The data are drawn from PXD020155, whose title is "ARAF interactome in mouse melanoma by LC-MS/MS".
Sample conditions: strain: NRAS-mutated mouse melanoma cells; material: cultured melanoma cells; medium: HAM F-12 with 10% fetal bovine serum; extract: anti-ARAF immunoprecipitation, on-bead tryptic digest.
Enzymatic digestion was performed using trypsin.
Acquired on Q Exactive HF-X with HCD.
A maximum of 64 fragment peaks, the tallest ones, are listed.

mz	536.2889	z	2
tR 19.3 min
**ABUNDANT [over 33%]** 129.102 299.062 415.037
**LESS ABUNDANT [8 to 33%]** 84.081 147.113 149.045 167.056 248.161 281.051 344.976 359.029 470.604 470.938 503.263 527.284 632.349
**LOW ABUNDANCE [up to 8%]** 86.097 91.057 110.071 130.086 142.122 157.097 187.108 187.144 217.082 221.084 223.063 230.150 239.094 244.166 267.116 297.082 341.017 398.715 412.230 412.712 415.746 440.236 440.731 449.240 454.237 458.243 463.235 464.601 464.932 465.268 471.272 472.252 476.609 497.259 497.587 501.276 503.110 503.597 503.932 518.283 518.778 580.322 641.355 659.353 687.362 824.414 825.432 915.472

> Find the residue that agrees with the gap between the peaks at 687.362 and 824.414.
Here the gap is 137.052, a match for histidine (H) with its residue mass of 137.059.

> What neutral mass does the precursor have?
1070.563 Da; that is (m/z − 1.00728) times 2.

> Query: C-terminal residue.
That is lysine (K).

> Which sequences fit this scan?
GVTSRWHTK
P(correct): 99%
Lower-ranked matches: none

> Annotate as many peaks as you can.
immonium K-NH3 (84.081), immonium H (110.071), a2 (129.102), y1-NH3 (130.086), y1 (147.113), b2 (157.097), a3 (230.150), y2 (248.161), y6-H2O^2 (398.715), b7^2 (412.712), y7-H2O^2 (449.240), y7^2 (458.243), b8^2 (463.235), b5 (501.276), precursor-H2O^2 (527.284), b6 (687.362), b7 (824.414), y7 (915.472)